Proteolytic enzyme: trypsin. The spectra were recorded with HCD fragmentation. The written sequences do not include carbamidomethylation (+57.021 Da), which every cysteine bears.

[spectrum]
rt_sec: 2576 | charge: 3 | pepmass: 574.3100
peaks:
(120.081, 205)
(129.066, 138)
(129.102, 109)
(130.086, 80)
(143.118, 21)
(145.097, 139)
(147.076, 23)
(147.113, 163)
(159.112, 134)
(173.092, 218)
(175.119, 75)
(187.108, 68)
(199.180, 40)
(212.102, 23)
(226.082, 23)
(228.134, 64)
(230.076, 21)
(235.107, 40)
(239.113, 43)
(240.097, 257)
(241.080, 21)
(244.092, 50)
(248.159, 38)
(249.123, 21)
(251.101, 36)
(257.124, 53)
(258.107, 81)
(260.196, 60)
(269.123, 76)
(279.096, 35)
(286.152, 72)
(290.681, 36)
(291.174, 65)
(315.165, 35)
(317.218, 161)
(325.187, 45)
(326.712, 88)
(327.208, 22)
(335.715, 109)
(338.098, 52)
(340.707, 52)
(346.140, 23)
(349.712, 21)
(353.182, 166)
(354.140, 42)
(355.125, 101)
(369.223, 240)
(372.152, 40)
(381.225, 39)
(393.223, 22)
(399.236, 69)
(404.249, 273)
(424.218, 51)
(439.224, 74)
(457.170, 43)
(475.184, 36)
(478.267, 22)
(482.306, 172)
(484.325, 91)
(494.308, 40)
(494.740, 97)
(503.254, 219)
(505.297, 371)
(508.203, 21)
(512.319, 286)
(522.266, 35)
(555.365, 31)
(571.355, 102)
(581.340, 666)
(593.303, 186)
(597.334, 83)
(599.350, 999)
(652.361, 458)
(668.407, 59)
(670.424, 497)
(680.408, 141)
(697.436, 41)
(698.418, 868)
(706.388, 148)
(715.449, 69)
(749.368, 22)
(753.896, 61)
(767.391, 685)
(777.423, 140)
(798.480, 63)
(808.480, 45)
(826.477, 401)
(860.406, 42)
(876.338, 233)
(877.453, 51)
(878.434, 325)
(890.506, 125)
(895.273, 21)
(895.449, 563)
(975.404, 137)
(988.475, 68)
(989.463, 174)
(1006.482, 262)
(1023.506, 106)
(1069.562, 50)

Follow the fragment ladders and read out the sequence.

At charge 3+, a precursor m/z of 574.3100 gives a neutral mass of 1719.908 Da.

y series from the C-terminal end, starting value H2O + H+ (19.018):
y1 147.113: +128.095 = K
y2 260.196: +113.083 = L/I
y3 317.218: +57.022 = G
y4 404.249: +87.031 = S
y5 505.297: +101.048 = T
y6 652.361: +147.064 = F
y7 767.391: +115.030 = D
y8 895.449: +128.058 = Q
y9 1023.506: +128.057 = Q
Between the last y ion and the whole peptide (MH+): 697.41 = a stretch of undetermined residues

b series, N-terminal end first, starting from the mass of a proton (1.007):
b2 286.152: +285.145 = a mass that would fit E + R, or V + W
b3 399.236: +113.084 = L/I
b4 512.319: +113.083 = L/I
b5 599.350: +87.031 = S
b6 698.418: +99.068 = V
b7 826.477: +128.059 = Q
b9 1069.562: +243.085 = a mass that would fit D + Q, or E + N, or G + W

Partial sequence: [285.145]LLSVQQDFTSGLK. Any L could be I.

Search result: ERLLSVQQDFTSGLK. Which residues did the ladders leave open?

The gap of 285.145 is ER, calculated 285.144.
The peptide's calculated mass is 1719.916 Da.

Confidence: 90%
Assignments: [(120.08, "immonium F"), (129.10, "y1-H2O"), (130.09, "y1-NH3"), (147.11, "y1"), (159.11, "y3++"), (187.11, "internal SV"), (228.13, "internal VQ"), (244.09, "internal QD"), (249.12, "internal FT"), (257.12, "internal QQ"), (260.20, "y2"), (269.12, "b2-NH3"), (286.15, "b2"), (291.17, "b5-H2O++"), (315.17, "internal SVQ"), (317.22, "y3"), (340.71, "b6-H2O++"), (349.71, "b6++"), (372.15, "internal QQD"), (381.23, "b3-H2O"), (399.24, "b3"), (404.25, "y4"), (439.22, "y8-H2O++"), (484.33, "a4"), (494.31, "b4-H2O"), (503.25, "y9-H2O++"), (505.30, "y5"), (512.32, "b4"), (571.36, "a5"), (581.34, "b5-H2O"), (599.35, "b5"), (652.36, "y6"), (670.42, "a6"), (680.41, "b6-H2O"), (698.42, "b6"), (767.39, "y7"), (798.48, "a7"), (826.48, "b7"), (895.45, "y8"), (1006.48, "y9-NH3"), (1023.51, "y9"), (1069.56, "b9")]